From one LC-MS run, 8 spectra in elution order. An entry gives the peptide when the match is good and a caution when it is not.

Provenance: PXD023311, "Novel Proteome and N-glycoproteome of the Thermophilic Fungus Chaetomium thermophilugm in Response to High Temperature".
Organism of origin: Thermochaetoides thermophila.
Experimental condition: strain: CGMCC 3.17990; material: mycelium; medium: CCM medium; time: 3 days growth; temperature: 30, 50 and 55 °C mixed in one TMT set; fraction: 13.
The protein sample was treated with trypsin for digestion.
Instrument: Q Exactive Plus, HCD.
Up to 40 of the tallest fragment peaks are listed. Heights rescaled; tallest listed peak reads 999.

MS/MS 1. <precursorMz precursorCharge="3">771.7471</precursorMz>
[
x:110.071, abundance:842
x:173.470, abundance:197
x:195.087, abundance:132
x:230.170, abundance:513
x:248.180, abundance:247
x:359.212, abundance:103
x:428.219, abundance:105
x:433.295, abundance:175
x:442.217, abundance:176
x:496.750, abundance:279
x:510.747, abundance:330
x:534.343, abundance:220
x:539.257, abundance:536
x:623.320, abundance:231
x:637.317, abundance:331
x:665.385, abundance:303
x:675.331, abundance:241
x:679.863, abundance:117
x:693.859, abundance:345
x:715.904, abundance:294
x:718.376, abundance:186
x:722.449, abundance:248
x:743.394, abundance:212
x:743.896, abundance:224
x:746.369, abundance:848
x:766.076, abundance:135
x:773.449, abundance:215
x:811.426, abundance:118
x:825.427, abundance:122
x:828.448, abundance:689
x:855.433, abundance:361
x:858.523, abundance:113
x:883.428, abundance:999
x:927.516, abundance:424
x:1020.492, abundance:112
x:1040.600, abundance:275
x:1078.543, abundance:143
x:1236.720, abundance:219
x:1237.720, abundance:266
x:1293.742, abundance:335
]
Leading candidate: (+229.16)-EAMGGAHHGPVLVYM(+57.02)TK(+229.16)
Probability: 0.35
Could also be: another sequence or form 0.65
Fragment assignments: immonium H = 110.07, HG internal = 195.09, intact tag = 230.17, b1 = 359.21, b7(2+) = 442.22, b8(2+) = 510.75, b9(2+) = 539.26, b11(2+) = 637.32, y3 = 665.39, b5 = 675.33, b12(2+) = 693.86, y10(2+) = 715.90, a6 = 718.38, b13(2+) = 743.39, b13(2+) M+1 = 743.90, b6 = 746.37, p-17(3+) = 766.08, y4-17 = 811.43, y4 = 828.45, a7 = 855.43, b7 = 883.43, y5 = 927.52, b8 = 1020.49, y6 = 1040.60, y8 = 1236.72, y8 M+1 = 1237.72, y9 = 1293.74

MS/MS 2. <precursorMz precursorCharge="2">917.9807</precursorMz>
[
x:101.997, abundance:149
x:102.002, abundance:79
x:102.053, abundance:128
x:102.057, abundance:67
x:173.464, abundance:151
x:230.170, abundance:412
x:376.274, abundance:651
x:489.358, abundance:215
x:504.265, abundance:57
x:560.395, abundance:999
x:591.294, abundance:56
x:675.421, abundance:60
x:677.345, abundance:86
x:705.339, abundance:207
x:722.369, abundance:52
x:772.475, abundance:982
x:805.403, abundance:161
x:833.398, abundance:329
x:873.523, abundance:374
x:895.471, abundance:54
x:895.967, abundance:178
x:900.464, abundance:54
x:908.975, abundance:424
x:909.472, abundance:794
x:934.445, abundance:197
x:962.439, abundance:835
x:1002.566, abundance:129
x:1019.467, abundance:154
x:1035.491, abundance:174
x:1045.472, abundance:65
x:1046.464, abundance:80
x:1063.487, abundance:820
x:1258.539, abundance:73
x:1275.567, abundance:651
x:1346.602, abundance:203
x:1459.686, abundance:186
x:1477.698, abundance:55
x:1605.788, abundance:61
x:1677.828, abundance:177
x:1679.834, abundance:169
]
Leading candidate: (+229.16)-Q(-17.03)YSNQETPDALK(+229.16)
Probability: 0.70
Could also be: another sequence or form 0.30
Fragment assignments: intact tag = 230.17, y1 = 376.27, y2 = 489.36, b2 = 504.27, y3 = 560.40, b3 = 591.29, y4 = 675.42, a4 = 677.35, b4 = 705.34, y5 = 772.48, a5 = 805.40, b5 = 833.40, y6 = 873.52, p-18(2+) = 908.98, p-17(2+) = 909.47, a6 = 934.45, b6 = 962.44, y7 = 1002.57, a7 = 1035.49, b7-18 = 1045.47, b7-17 = 1046.46, b7 = 1063.49, b9-17 = 1258.54, b9 = 1275.57, b10 = 1346.60, b11 = 1459.69

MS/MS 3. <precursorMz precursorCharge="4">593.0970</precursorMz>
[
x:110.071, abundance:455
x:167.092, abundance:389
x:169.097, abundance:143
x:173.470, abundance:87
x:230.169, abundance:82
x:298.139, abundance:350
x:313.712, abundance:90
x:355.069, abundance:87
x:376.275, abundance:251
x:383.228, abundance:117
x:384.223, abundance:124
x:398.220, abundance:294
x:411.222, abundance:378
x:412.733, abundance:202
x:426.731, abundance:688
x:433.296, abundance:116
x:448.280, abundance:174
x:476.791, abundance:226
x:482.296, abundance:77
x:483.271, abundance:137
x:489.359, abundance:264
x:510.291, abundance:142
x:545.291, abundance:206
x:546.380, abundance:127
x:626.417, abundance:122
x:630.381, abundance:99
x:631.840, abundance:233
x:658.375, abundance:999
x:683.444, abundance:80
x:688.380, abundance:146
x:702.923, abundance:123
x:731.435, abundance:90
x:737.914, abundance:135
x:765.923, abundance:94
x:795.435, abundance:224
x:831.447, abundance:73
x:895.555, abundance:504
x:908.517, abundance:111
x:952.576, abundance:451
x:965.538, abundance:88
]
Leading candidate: (+229.16)-EWLH(+57.02)LPAEIVPATHIK(+229.16)
Probability: 0.45
Could also be: (+229.16)-EWLHLPAE(+57.02)IVPATHIK(+229.16) 0.20; another sequence or form 0.35
Positional isomers that this scan does not fully resolve.
Fragment assignments for the leading candidate: immonium H = 110.07, PA internal = 169.10, intact tag = 230.17, PAE internal = 298.14, y3(2+) = 313.71, y1 = 376.28, LPAE internal = 411.22, b4(2+) = 426.73, y6(2+) = 448.28, b5(2+) = 483.27, y2 = 489.36, PAEIV internal = 510.29, b2 = 545.29, y3 = 626.42, a3 = 630.38, b8(2+) = 631.84, b3 = 658.38, b9(2+) = 688.38, y11(2+) = 702.92, b10(2+) = 737.91, y6 = 895.56, b5 = 965.54

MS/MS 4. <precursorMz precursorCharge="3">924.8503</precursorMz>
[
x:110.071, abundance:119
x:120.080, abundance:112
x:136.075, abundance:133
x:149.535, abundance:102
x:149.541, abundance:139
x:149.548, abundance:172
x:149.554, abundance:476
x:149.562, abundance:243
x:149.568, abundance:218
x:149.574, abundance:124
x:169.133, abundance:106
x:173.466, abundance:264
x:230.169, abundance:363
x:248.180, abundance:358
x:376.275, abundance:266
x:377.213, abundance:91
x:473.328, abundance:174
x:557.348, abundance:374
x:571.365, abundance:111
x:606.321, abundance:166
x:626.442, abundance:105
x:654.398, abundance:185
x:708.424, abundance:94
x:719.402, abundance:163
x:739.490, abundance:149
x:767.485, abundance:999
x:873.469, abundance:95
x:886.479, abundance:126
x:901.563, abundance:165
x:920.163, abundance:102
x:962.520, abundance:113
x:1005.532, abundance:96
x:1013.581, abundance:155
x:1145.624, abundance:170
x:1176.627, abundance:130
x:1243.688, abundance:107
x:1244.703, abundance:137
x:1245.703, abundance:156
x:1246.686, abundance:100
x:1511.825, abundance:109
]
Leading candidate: (+229.16)-ALLVQDSGM(+15.99)VPVSTQIAIVNPESR as its M+3 isotope
Probability: 0.40
Could also be: (+229.16)-RPSVESRNSSQVSLASREVPK(+229.16) as its M+1 isotope 0.15; another sequence or form 0.45
More than one peptide fits the precursor and some of the fragments.
Fragment assignments for the leading candidate: intact tag = 230.17, b4 = 626.44, b8 = 1013.58

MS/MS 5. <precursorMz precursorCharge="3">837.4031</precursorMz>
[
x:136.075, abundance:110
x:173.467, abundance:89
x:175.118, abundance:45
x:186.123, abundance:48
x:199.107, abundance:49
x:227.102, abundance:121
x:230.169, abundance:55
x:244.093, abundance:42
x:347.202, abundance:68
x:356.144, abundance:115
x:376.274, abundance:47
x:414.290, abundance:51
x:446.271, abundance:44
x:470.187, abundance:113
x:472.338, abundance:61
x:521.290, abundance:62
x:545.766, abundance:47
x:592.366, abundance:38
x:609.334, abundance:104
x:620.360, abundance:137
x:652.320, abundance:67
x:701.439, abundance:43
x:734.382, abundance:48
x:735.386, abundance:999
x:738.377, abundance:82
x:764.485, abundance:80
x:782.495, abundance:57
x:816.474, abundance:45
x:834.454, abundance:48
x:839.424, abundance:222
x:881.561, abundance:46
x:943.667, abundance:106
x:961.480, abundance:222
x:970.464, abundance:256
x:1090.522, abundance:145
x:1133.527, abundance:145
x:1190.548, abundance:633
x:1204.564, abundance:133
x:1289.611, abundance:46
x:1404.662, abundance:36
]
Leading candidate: (+229.16)-GFSVDPEENVGYM(+15.99)TEYVATR as its M+1 isotope
Probability: 0.90
Calculated monoisotopic mass: 2508.1682 Da
Fragment assignments: immonium Y = 136.08, y1 = 175.12, PE-28 internal = 199.11, PE internal = 227.10, intact tag = 230.17, EN internal = 244.09, y3 = 347.20, PEE internal = 356.14, y4 = 446.27, PEEN internal = 470.19, b3 = 521.29, a4 = 592.37, y5 = 609.33, b4 = 620.36, b5 = 735.39, y6 = 738.38, y7 = 839.42, b7 = 961.48, b8 = 1090.52, b9 = 1204.56

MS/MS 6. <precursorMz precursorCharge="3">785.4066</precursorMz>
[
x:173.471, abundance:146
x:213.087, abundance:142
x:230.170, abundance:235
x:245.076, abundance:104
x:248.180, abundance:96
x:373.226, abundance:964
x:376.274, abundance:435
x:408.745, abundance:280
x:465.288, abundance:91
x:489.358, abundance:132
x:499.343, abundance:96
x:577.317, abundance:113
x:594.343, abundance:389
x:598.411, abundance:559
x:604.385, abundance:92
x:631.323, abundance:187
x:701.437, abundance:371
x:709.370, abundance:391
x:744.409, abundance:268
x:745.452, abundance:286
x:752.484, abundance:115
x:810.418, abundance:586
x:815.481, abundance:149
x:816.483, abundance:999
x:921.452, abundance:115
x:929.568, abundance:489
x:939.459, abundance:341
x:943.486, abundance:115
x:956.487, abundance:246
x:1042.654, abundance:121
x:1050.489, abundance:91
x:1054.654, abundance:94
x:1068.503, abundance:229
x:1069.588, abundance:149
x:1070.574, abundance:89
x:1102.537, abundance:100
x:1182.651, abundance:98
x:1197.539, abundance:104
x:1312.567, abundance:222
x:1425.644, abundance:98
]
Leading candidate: (+229.16)-VLGVM(+15.99)ALLDEEETDW(+31.99)K(+229.16)
Probability: 0.90
Calculated monoisotopic mass: 2353.2129 Da
Mass error: -6.3 ppm
Fragment assignments: intact tag = 230.17, DE internal = 245.08, y1 = 376.27, b3 = 499.34, y2-17 = 577.32, y2 = 594.34, b4 = 598.41, y3 = 709.37, b5 = 745.45, b6-64 = 752.48, y4 = 810.42, b6 = 816.48, y5-18 = 921.45, b7 = 929.57, y5 = 939.46, b8 = 1042.65, y6-18 = 1050.49, y6 = 1068.50, y7 = 1197.54, y8 = 1312.57, y9 = 1425.64

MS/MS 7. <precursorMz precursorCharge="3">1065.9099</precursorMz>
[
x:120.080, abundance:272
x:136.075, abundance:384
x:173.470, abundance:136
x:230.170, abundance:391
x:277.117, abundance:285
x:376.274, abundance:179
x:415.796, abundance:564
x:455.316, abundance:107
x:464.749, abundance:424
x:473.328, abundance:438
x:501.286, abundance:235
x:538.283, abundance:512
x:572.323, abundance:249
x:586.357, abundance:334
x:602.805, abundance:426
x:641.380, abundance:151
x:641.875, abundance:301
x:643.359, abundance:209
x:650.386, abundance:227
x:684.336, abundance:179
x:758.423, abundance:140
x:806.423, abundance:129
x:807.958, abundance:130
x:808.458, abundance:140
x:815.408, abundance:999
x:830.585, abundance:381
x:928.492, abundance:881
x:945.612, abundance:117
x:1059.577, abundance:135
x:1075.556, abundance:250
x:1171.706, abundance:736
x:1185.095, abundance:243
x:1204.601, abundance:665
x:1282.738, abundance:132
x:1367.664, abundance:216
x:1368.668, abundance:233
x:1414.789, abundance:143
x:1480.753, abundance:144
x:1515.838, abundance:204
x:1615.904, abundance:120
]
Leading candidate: (+229.16)-AAEAAGDLFEYLVVTDQPEDK(+229.16)PK(+229.16) as its M+2 isotope
Probability: 0.99
Calculated monoisotopic mass: 3192.7163 Da
Fragment assignments: immonium F = 120.08, immonium Y = 136.08, intact tag = 230.17, FE internal = 277.12, y1 = 376.27, y3(2+) = 415.80, y2-18 = 455.32, y2 = 473.33, b3 = 501.29, b4 = 572.32, y6(2+) = 586.36, y7-18(2+) = 641.38, y7-17(2+) = 641.88, b5 = 643.36, y7(2+) = 650.39, y9(2+) = 758.42, y10(2+) = 807.96, y10(2+) M+1 = 808.46, b7 = 815.41, y3 = 830.59, b8 = 928.49, y4 = 945.61, p-17(3+) = 1059.58, b9 = 1075.56, y6 = 1171.71, b10 = 1204.60, y7-17 = 1282.74, b11 = 1367.66, b11 M+1 = 1368.67, y8 = 1414.79, b12 = 1480.75, y9 = 1515.84

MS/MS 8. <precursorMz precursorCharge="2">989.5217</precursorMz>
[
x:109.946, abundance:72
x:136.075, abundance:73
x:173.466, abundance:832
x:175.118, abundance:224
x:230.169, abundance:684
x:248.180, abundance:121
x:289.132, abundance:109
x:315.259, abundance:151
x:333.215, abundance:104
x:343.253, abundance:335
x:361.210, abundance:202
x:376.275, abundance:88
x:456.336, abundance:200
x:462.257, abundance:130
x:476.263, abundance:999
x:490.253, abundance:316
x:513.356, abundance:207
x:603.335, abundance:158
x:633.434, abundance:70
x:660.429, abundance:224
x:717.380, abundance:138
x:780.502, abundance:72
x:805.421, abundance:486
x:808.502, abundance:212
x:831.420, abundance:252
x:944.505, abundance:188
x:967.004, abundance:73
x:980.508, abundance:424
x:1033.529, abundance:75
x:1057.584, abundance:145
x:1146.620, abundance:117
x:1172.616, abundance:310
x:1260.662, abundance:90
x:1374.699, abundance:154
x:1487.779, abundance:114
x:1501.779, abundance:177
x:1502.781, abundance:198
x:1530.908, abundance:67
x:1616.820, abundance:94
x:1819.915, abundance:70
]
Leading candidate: (+229.16)-MELNNLLDTIDGLMR as its M+1 isotope
Probability: 0.99
Calculated monoisotopic mass: 1976.0274 Da
Fragment assignments: y1 = 175.12, intact tag = 230.17, y2-17 = 289.13, a1 = 333.22, b1 = 361.21, a2 = 462.26, y4 = 476.26, b2 = 490.25, b3 = 603.34, b4 = 717.38, y7 = 805.42, b5 = 831.42, b6 = 944.51, p-17(2+) = 980.51, y9 = 1033.53, b7 = 1057.58, y10 = 1146.62, b8 = 1172.62, y11 = 1260.66, y12 = 1374.70, y13 = 1487.78, b11 = 1501.78, b11 M+1 = 1502.78, y14 = 1616.82